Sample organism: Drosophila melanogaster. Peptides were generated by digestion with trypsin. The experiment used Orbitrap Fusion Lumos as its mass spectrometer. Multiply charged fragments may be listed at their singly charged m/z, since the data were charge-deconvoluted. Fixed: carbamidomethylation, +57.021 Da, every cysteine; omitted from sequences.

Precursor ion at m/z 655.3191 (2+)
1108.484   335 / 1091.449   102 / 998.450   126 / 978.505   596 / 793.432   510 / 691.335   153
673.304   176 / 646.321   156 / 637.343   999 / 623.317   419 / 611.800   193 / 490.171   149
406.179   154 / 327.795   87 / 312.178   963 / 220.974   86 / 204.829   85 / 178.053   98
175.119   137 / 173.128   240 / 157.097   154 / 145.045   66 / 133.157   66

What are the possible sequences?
{"SPM[Oxidation]GQGVPLDHR": "almost certain, 99%"}

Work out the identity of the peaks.
a2 157.097, y1 175.119, y2 312.178, y11^2+ 611.800, p-CH4SO^2+ 623.317, y5 637.343, p-H2O^2+ 646.321, b7 673.304, y7 793.432, y9 978.505, b10 998.450